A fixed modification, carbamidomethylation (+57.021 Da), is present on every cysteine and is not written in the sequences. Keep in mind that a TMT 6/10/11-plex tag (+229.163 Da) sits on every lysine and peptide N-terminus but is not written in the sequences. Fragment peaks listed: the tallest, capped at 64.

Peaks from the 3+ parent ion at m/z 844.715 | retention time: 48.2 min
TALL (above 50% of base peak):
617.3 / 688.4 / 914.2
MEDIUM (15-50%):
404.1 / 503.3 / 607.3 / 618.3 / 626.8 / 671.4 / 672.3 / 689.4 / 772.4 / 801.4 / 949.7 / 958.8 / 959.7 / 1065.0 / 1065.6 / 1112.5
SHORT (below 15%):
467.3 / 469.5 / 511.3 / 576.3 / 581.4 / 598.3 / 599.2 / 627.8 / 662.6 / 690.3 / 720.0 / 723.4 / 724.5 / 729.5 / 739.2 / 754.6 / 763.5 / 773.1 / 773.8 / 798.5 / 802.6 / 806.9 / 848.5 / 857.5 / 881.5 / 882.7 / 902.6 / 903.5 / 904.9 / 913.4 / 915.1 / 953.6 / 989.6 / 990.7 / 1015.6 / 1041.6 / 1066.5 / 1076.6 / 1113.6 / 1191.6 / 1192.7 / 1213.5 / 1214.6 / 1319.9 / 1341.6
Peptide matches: {"CADFGTCATGADSSTLANVNDR": "99%"}
Mods: only the fixed ones; Molecular formula: C98[13C]4H163N30[15N]O40S2; Intensity explained: 69%; Bond coverage: 15 of 21; Organism: Pelagomonas calceolata; Precursor neutral mass: 2531.123 Da; Residues whose order the peaks leave open: C1-D3, G5-T6, G10-A11, N20-R22
Peaks accounted for: 404.1 -> y3 | 503.3 -> y4 | 576.3 -> b3 | 607.3 -> b9++ | 617.3 -> y5 | 618.3 -> y5 isotope | 671.4 -> b11++ or y6-NH3 | 688.4 -> y6 | 689.4 -> y6 isotope | 720.0 -> b12-H2O++ | 723.4 -> b4 | 724.5 -> b4 isotope | 772.4 -> b13++ | 801.4 -> y7 | 802.6 -> y7 isotope | 806.9 -> b14-H2O++ | 857.5 -> b15-H2O++ | 881.5 -> b6 | 882.7 -> b6 isotope | 902.6 -> y8 | 903.5 -> y8 isotope | 914.2 -> b16-H2O++ | 958.8 -> b17++ | 989.6 -> y9 | 990.7 -> y9 isotope | 1015.6 -> b18++ | 1041.6 -> b7 | 1065.0 -> b19++ | 1076.6 -> y10 | 1112.5 -> b8 | 1113.6 -> b8 isotope | 1191.6 -> y11 | 1213.5 -> b9 | 1214.6 -> b9 isotope | 1341.6 -> b11

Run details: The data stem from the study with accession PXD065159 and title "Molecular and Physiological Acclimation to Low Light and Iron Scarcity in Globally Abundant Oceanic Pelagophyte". organism=Pelagomonas calceolata. Conditions of this sample: strain: CCMP1756; material: cells; medium: Aquil synthetic seawater; mixed conditions: iron replete, deplete and resupply at high and low light, day and night, plus pooled reference; fraction: 3. Proteolytic enzyme: trypsin. How were the spectra acquired? On LTQ Orbitrap Velos, using CID. Fragments were measured at unit resolution, so match them within 0.5 m/z.